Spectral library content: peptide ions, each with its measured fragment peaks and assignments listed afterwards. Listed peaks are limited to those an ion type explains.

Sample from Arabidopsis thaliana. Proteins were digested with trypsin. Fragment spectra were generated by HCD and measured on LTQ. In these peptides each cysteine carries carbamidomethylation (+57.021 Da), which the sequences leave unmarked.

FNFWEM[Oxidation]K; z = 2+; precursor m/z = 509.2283
- 102.055 [8] = Imm-E
- 104.053 [6] = Imm-M
- 120.081 [100] = Imm-F
- 129.102 [17] = y1-H2O
- 130.086 [7] = y1-NH3
- 147.113 [13] = y1
- 159.091 [8] = Imm-W
- 245.092 [5] = b2-NH3
- 262.118 [10] = b2
- 294.147 [6] = y2
- 405.181 [6] = y3-H2O
- 609.270 [4] = y4
- 692.340 [6] = y5-CH4SO
- 756.338 [4] = y5
Chance of being right: 95%